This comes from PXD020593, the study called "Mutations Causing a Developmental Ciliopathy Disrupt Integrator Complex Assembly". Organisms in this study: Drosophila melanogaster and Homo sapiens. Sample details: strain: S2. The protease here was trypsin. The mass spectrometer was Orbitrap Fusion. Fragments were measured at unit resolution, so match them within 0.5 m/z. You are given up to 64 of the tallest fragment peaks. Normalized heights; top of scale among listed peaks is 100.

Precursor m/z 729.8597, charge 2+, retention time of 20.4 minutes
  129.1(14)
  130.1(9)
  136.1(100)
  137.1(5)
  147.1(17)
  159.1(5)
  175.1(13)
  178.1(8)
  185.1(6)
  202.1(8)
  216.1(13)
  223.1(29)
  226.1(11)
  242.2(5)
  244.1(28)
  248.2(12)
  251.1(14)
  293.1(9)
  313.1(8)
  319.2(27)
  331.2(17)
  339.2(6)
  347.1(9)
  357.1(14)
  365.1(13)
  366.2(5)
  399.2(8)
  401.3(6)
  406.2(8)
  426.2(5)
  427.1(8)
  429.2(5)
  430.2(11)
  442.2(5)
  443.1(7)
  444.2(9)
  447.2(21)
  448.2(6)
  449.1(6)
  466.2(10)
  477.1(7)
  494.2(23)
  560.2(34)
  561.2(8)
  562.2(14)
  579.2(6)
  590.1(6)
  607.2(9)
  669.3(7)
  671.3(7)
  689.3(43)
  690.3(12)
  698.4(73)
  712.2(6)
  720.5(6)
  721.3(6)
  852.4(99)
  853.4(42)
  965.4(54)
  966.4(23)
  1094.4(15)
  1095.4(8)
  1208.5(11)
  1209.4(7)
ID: YSNELYELQATK
Match probability: 99%
Alternative assignments: none in contention
Formula: C65H99N15O23 | Theoretical neutral mass: 1457.7038 Da | Precursor error: +0.7 ppm | Share of listed intensity explained: 58% | Taxon: Drosophila melanogaster | Precursor neutral mass: 1457.705 Da
Fragment assignments:
129.1 y1-H2O+
147.1 y1+
223.1 a2+
248.2 y2+
251.1 b2+
319.2 y3+
347.1 b3-H2O+
365.1 b3+
429.2 y4-H2O+
430.2 y4-NH3+
447.2 y4+
448.2 y4+ 13C
466.2 a4+
477.1 b4-NH3+
494.2 b4+
560.2 y5+
561.2 y5+ 13C
579.2 a5+
590.1 b5-NH3+
607.2 b5+
671.3 y6-H2O+
689.3 y6+
690.3 y6+ 13C
852.4 y7+
853.4 y7+ 13C
965.4 y8+
966.4 y8+ 13C
1094.4 y9+
1095.4 y9+ 13C
1208.5 y10+
1209.4 y10+ 13C